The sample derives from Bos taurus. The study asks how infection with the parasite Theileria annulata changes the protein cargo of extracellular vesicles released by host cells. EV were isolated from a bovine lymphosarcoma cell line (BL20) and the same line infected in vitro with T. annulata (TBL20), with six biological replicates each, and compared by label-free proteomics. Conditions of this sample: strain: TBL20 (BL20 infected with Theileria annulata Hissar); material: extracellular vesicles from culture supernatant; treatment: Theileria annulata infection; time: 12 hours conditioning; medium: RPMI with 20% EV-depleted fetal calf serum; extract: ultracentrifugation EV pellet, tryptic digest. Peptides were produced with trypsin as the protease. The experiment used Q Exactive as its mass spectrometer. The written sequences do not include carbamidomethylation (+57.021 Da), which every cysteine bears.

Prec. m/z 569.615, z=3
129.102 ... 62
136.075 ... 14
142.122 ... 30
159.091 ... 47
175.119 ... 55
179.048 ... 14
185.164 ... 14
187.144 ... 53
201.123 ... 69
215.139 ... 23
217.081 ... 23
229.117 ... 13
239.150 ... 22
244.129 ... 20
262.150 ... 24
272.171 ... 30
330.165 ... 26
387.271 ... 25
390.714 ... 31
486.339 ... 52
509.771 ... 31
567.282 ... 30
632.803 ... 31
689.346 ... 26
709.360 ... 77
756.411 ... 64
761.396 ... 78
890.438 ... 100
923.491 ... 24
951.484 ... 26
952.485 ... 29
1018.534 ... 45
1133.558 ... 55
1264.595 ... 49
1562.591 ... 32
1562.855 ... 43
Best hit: ITDIMDKECDVLVR (0.99)
Modifications: only the fixed ones
Molecular formula: C71H123N19O25S2
Share of listed intensity explained: 58%
Cleavages seen: 10 of 13
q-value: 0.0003
From protein: Serine incorporator 3 (SERINC3, A4FUZ5)
Location: 80-93
Neutral mass: 1705.823 Da
Order not fixed by the main ion series: I1-T2, C9-D10, L12-V13
Assignments:
y1 +R: 175.119
y3 +LV: 387.271
y4 +V: 486.339
y6 +CD: 761.396
y7 +E: 890.438
y8 +K: 1018.534
y8++: 509.771
y9 +D: 1133.558
y9++: 567.282
y10 +M: 1264.595
y10++: 632.803
y11++ +I: 689.346
b2 +IT: 215.139
b3 +D: 330.165
a2: 187.144
internal DI-CO: 201.123
internal TD: 217.081
internal DI: 229.117
internal DK: 244.129